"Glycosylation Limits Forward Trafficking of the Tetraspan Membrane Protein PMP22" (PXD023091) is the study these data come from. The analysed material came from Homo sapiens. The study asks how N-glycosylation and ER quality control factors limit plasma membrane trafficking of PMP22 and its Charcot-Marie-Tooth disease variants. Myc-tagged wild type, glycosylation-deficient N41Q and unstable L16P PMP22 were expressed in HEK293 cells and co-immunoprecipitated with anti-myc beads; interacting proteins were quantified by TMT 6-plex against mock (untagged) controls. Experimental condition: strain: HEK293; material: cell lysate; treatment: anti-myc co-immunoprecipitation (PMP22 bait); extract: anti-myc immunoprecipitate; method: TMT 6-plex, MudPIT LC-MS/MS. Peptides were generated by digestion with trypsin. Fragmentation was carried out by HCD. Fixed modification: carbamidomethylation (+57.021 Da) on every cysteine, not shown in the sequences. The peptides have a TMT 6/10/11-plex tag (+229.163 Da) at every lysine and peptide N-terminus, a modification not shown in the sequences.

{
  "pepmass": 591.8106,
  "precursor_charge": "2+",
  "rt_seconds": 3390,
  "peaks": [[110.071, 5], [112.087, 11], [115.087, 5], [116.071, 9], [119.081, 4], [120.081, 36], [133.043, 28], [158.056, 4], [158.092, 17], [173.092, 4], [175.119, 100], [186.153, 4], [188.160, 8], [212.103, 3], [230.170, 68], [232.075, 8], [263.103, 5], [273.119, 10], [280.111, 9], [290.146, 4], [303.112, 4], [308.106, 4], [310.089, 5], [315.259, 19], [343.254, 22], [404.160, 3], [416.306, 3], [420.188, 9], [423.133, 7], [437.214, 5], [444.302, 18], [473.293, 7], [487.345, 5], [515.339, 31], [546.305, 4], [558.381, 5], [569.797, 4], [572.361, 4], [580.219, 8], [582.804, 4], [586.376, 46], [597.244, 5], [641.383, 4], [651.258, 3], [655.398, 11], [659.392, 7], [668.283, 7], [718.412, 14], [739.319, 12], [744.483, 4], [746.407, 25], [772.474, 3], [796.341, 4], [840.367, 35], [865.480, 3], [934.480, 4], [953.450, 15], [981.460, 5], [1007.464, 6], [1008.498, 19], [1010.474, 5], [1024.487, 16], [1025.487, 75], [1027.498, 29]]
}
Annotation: 175.119 -> y1 | 230.170 -> tag ion | 586.376 -> b4 | 120.081 -> immonium F | 840.367 -> y7 | 515.339 -> b3 | 133.043 -> immonium C(cam) | 746.407 -> b5 | 343.254 -> b1 | 1008.498 -> b7 | 315.259 -> a1 | 444.302 -> b2 | 158.092 -> y1-NH3 | 718.412 -> a5 | 739.319 -> y6 | 112.087 -> immonium R-NH3 | 273.119 -> y2-NH3 | 420.188 -> y3-NH3 | 280.111 -> internal-CF-CO | 580.219 -> y4-NH3 | 232.075 -> internal-AC | 423.133 -> internal-CFD | 668.283 -> y5 | 487.345 -> a3 | 437.214 -> y3 | 597.244 -> y4 | 558.381 -> a4 | 263.103 -> internal-FD | 582.804 -> precursor-H2O^2 | 308.106 -> internal-CF | 173.092 -> internal-TA | 303.112 -> internal-AAC | 290.146 -> y2 | 404.160 -> internal-TAAC | 651.258 -> y5-NH3 | 416.306 -> a2
Proposed peptide: LTAACFDR (prob. 99%)
Modifications: only the fixed ones
Error: +0.1 ppm
Share of listed intensity explained: 71%
Protein: Beta-galactosidase (lacZ, P00722)
Position in protein: 911-918
Organism: Escherichia coli
Observed mass: 1181.607 Da